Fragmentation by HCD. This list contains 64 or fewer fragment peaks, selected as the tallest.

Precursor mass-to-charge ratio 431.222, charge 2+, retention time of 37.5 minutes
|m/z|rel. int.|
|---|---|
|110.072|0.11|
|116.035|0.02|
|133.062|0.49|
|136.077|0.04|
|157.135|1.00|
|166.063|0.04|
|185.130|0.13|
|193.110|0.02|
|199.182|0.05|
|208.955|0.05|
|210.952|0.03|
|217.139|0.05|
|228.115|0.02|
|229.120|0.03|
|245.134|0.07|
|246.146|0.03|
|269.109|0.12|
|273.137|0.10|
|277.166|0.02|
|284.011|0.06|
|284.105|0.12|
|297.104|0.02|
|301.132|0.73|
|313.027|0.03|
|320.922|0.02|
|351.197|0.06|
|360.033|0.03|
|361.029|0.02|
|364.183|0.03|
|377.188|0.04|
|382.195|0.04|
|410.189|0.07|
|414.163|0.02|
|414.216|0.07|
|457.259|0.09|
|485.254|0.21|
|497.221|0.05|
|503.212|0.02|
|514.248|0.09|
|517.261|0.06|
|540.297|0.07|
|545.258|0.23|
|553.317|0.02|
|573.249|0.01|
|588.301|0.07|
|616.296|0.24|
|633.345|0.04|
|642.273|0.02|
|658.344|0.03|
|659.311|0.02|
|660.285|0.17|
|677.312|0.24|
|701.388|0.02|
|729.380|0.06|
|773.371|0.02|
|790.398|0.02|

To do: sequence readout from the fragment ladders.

Precursor m/z 431.222, charge 2+, neutral mass 860.429 Da.

The y series is read from the C-terminus and starts from water plus a proton (19.018):
y1 133.062: +114.044 = N
y2 246.146: +113.084 = L/I
y3 377.188: +131.042 = M
y4 514.248: +137.060 = H
y5 677.312: +163.064 = Y
y6 790.398: +113.086 = L/I
MH+ minus the last y ion: 71.04 = A

b-ion series, N-terminus onward, starting at 1.007 (a proton):
b2 185.130: +184.123 = a gap that could be A + L/I
b4 485.254: +300.124 = a gap that could be H + Y, or N + W
b5 616.296: +131.042 = M
b6 729.380: +113.084 = L/I
The gap from the last b ion to the whole peptide (MH+, less water) is 114.05, which corresponds to N

The match is AIYHMLN (calculated mass 860.421 Da). The masses do not tell L from I, so that choice is not read from the ladders.

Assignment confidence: 0.99
Ion assignments: a2 at 157.135, int(YH) at 301.132, y1 at 133.062, y5 at 677.312, b5 at 616.296, int(IYHM) at 545.258, b4 at 485.254, y5-17 at 660.285, b2 at 185.130, int(HM) at 269.109, imm(H) at 110.072, int(YH-28) at 273.137, a4 at 457.259, y4 at 514.248, a5 at 588.301, int(IYH) at 414.216, int(ML) at 245.134, b6 at 729.380, int(ML-28) at 217.139, y4-17 at 497.221, int(HML) at 382.195, imm(Y) at 136.077, y3 at 377.188, y2 at 246.146, y2-17 at 229.120, a6 at 701.388, y6 at 790.398, y6-17 at 773.371, y1-17 at 116.035